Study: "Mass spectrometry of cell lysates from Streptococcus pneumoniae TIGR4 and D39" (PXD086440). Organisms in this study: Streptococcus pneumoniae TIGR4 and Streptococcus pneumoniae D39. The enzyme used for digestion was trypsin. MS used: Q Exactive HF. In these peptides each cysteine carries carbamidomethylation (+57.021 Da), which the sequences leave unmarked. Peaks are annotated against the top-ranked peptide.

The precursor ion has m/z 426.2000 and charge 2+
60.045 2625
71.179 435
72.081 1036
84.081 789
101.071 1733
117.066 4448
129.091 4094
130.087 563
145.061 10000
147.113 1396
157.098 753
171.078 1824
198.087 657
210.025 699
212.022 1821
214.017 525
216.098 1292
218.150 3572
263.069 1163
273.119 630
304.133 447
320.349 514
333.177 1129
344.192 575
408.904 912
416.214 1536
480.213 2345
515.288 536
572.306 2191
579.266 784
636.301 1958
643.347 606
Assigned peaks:
y1 147.113
y2 218.150
y3 333.177
y4 480.213
y6 636.301
b2 145.061
b3 216.098
b4 273.119
y1-NH3 130.087
y4-CH4SO 416.214
y6-CH4SO 572.306
b3-H2O 198.087
a1 60.045
a2 117.066
internal GV 157.098
internal M[+15.9949]D 263.069
internal GVM[+15.9949] 304.133
imm(V) 72.081
imm(K-NH3) 84.081
Sequences that fit:
- SGAGVM[+15.9949]DAK - almost certain, 99%
Modified residues: oxidation on M6
Chemical formula: C33H58N10O14S
Calculated monoisotopic mass: 850.3855 Da
Error: -0.0 ppm
Share of listed intensity explained: 72%
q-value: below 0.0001
Taxon: Streptococcus pneumoniae
Residues whose order the peaks leave open: S1-G2